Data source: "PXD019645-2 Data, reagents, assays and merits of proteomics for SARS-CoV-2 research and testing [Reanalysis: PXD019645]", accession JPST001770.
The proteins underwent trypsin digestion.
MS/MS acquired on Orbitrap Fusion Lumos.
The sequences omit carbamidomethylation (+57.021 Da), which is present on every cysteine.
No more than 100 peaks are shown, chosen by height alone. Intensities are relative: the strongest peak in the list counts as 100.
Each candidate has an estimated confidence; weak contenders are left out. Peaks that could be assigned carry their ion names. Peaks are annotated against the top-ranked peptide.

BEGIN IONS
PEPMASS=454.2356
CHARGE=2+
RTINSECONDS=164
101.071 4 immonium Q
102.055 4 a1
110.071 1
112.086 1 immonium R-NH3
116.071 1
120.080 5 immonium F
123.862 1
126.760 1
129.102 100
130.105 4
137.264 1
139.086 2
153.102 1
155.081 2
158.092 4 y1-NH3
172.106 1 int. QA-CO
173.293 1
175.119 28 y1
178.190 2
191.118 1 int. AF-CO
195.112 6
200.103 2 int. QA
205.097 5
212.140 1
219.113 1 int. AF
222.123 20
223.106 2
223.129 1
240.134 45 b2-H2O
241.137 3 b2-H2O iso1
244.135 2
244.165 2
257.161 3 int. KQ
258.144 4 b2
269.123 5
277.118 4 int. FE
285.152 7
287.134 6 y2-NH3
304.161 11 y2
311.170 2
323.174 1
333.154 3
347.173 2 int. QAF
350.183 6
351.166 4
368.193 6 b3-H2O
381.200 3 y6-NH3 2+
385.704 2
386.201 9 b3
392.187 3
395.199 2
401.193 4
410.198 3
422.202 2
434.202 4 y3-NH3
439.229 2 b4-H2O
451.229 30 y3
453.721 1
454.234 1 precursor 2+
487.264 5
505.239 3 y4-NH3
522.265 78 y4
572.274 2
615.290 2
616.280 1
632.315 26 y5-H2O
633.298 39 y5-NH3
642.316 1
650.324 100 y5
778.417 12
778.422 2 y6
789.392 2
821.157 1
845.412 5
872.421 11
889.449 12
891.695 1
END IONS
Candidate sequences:
1. EKQAFER | 99%
Mass error: +0.8 ppm
Share of listed intensity explained: 63%
Backbone bonds with an ion: 6 of 6
Stretches of unproven order: none